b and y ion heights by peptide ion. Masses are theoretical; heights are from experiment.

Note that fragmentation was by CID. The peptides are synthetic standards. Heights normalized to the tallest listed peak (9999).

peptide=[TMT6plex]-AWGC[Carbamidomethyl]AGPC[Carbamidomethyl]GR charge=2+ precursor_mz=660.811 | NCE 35
```
232.140;400 <y2>
273.626;2300 <y5++>
301.207;4499 <b1>
389.160;100 <y7++>
392.171;100 <y3>
417.671;300 <y8++>
487.287;3501 <b2>
489.224;1999 <y4>
510.711;400 <y9++>
544.308;2300 <b3>
546.245;3899 <y5>
617.282;5698 <y6>
704.339;4099 <b4>
775.376;5800 <b5>
777.313;1800 <y7>
832.397;9799 <b6>
834.335;7997 <y8>
929.450;300 <b7>
1020.414;9999 <y9>
1089.481;1899 <b8>
1146.502;1800 <b9>
```

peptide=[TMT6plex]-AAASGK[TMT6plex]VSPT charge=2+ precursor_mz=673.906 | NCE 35
```
217.118;100 <y2>
301.207;800 <b1>
304.150;100 <y3>
372.244;1100 <b2>
443.282;1000 <b3>
472.800;3100 <b6++>
522.334;3300 <b7++>
523.806;100 <y9++>
530.314;700 <b4>
565.850;9999 <b8++>
587.335;200 <b5>
614.377;1200 <b9++>
760.477;200 <y5>
817.498;700 <y6>
904.530;1100 <y7>
944.593;200 <b6>
975.567;1000 <y8>
1043.661;400 <b7>
1046.604;1000 <y9>
1130.693;400 <b8>
```

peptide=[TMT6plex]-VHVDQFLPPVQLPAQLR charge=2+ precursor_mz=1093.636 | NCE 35
```
329.239;300 <b1>
416.262;100 <y3>
466.298;900 <b2>
487.299;100 <y4>
565.366;700 <b3>
583.332;100 <b8++>
584.352;1000 <y5>
616.380;100 <y11++>
631.858;400 <b9++>
680.393;3300 <b4>
681.393;1500 <b10++>
689.914;100 <y12++>
697.436;600 <y6>
745.422;200 <b11++>
801.964;100 <b12++>
808.451;1300 <b5>
811.457;200 <y14++>
825.494;800 <y7>
850.490;200 <b13++>
860.991;400 <y15++>
886.009;300 <b14++>
924.562;200 <y8>
929.520;2199 <y16++>
950.038;200 <b15++>
955.520;3100 <b6>
1006.580;200 <b16++>
1021.615;900 <y9>
1068.604;5698 <b7>
1118.668;9999 <y10>
1165.657;400 <b8>
1231.752;1300 <y11>
1361.778;200 <b10>
1378.821;800 <y12>
1489.836;1200 <b11>
1506.879;1700 <y13>
1602.921;600 <b12>
1621.906;800 <y14>
1720.974;300 <y15>
1858.033;300 <y16>
```

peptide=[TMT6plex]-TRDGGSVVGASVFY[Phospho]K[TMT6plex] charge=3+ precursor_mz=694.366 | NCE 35
```
244.163;200 <b2++>
301.677;1700 <b3++>
330.187;400 <b4++>
331.218;200 <b1>
358.698;500 <b5++>
376.276;5000 <y1>
383.691;2900 <y3++>
402.214;800 <b6++>
433.225;1400 <y4++>
451.748;1700 <b7++>
476.741;500 <y5++>
487.319;1000 <b2>
501.283;3601 <b8++>
512.259;300 <y6++>
529.793;3200 <b9++>
540.770;600 <y7++>
565.312;6201 <b10++>
590.304;1400 <y8++>
602.346;1899 <b3>
608.828;9101 <b11++>
619.305;4899 <y2>
639.838;800 <y9++>
658.362;9701 <b12++>
659.367;2700 <b4>
683.354;2700 <y10++>
711.865;400 <y11++>
716.389;300 <b5>
731.896;2700 <b13++>
740.376;500 <y12++>
766.374;9999 <y3>
803.421;500 <b6>
853.411;1999 <b14++>
865.442;2800 <y4>
875.940;400 <y14++>
902.489;1400 <b7>
952.474;2600 <y5>
1001.558;1100 <b8>
1023.511;600 <y6>
1058.579;600 <b9>
1080.533;1899 <y7>
1129.616;900 <b10>
1179.601;500 <y8>
1216.648;800 <b11>
1278.670;100 <y9>
1315.717;300 <b12>
1479.745;400 <y12>
```

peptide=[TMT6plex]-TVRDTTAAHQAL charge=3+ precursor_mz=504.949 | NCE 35
```
331.198;244 <y3>
351.211;732 <b4++>
452.258;1464 <b6++>
468.257;488 <y4>
487.777;488 <b7++>
523.296;2439 <b8++>
591.815;9999 <y11++>
655.854;1708 <b10++>
691.373;488 <b11++>
1045.584;488 <b8>
```

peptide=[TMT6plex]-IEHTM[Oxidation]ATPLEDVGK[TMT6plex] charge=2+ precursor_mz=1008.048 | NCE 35
```
433.297;1999 <y2>
472.297;3000 <b2>
532.366;7001 <y3>
609.356;1999 <b3>
647.393;1999 <y4>
710.403;1999 <b4>
928.476;1999 <b6>
986.572;9999 <y7>
1029.524;1000 <b7>
1087.620;3000 <y8>
1158.657;1999 <y9>
1305.692;1000 <y10>
1483.730;1999 <b11>
1543.799;1000 <y12>
```